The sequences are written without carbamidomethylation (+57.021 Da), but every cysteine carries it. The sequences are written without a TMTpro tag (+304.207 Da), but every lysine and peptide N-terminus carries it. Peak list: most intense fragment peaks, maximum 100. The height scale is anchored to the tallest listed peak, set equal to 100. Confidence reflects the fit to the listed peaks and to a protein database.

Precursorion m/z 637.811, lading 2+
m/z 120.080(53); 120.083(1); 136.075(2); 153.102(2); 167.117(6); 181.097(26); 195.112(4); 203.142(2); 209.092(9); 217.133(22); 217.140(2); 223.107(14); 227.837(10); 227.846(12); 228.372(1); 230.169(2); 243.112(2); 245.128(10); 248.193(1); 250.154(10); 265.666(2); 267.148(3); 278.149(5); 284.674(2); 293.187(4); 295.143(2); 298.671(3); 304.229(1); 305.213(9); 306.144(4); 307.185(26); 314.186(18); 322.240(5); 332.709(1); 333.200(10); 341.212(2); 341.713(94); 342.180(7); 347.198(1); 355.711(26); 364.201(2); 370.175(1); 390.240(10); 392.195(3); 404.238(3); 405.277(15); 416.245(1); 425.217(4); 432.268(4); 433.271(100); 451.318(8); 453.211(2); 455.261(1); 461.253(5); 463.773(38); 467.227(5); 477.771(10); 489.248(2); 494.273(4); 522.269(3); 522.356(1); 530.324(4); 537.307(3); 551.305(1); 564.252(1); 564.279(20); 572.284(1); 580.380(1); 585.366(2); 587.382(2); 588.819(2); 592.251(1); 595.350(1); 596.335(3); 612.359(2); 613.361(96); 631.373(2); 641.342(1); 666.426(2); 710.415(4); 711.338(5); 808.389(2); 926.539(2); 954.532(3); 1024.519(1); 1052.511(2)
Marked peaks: y2 = 223.107; y3 = 370.175; y4 = 467.227; y5 = 564.279; b1 = 433.271; b2 = 530.324; b3 = 711.338; b4 = 808.389; b6 = 1052.511; b3-H3PO4 = 613.361; b4-H3PO4 = 710.415; b6-H3PO4 = 954.532; a1 = 405.277; a6 = 1024.519; precursor-H3PO4(2+) = 588.819; internal PP-CO = 167.117; internal PP = 195.112; internal PF-CO = 217.133; internal PF = 245.128; internal FF-CO = 267.148; internal FF = 295.143; internal PPF = 342.180; internal PFF = 392.195; internal PPFF = 489.248; imm(F) = 120.080; cleaved tag = 305.213
ID: QPT[Phospho]PPFFG
Certainty: very high, 99%
Modified residues: phosphorylation on T3 | Monoisotopic mass: 1273.6069 Da | Intensity explained: 49% | Cleavages seen: 6 of 7 | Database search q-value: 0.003 | Source protein: RNA-binding protein 14 (RBM14, Q96PK6) | Location: 204-211 | Protein's organism: Homo sapiens | Observed mass: 1273.607 Da | Order not fixed by the main ion series: F7-G8

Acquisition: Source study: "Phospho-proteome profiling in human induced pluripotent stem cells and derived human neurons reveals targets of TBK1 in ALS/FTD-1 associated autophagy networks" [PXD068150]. The specimen is from Homo sapiens. The proteins had been digested by trypsin. Frag. method: HCD.